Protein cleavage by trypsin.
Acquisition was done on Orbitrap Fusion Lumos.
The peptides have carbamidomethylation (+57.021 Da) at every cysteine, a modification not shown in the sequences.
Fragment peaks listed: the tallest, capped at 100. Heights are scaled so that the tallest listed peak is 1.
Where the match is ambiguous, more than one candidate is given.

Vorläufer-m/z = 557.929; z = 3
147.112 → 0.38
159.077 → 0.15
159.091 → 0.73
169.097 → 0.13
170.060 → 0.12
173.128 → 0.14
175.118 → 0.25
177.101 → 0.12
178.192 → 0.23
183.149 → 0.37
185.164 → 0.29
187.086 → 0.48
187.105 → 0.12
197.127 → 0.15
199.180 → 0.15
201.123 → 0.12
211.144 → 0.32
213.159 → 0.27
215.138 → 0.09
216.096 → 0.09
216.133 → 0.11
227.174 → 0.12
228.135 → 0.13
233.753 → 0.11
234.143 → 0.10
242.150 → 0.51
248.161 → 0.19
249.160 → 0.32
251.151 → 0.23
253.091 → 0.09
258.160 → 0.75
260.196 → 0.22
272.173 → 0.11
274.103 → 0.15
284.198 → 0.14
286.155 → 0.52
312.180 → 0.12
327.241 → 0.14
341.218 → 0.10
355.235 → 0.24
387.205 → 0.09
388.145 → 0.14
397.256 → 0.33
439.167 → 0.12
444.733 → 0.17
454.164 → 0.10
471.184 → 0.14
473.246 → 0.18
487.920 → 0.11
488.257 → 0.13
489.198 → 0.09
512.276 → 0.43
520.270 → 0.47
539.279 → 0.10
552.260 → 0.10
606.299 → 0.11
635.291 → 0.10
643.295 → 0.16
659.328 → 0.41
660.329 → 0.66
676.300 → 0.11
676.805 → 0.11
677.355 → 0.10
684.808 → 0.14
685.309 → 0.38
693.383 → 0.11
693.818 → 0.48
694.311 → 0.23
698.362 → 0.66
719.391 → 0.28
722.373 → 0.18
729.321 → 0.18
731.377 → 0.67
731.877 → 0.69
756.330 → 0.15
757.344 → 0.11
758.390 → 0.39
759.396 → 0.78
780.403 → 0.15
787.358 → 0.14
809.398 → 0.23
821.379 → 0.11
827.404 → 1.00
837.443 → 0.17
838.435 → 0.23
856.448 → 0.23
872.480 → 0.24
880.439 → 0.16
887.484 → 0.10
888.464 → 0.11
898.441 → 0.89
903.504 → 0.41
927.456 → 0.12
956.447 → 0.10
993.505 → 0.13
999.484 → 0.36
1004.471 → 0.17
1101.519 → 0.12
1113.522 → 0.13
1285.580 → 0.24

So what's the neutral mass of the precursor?
1670.765 Da, obtained as 3 × (m/z − 1.00728).

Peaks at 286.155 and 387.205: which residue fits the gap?
The two peaks differ by 101.050; this matches threonine (T), residue mass 101.048.

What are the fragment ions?
y1 at 147.112; y2 at 260.196; y3 at 397.256; y4 at 512.276; y5 at 698.362; y6 at 827.404; y7 at 898.441; y8 at 999.484; y9 at 1113.522; y11 at 1285.580; y11++ at 643.295; y12++ at 693.818; b2 at 286.155; b3 at 387.205; y6-H2O at 809.398; y7-H2O at 880.439; y12-H2O++ at 684.808; y12-NH3++ at 685.309; b7-H2O at 756.330; a2 at 258.160; precursor-NH3+++ at 552.260; TGD internal at 274.103; TGDN internal at 388.145; imm. W at 159.091

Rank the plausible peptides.
VWTGDNTAEWDHLK
Confidence in the match: confident, 99%

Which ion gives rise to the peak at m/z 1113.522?
The ion observed at m/z 1113.522 is y9. It represents the last 9 residues (NTAEWDHLK), charge 1+.

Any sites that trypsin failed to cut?
Missed sites: 0.

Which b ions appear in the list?
b2 and b3.

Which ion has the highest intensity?
m/z 827.404 corresponds to y6, i.e. the last 6 residues (EWDHLK), charge 1+.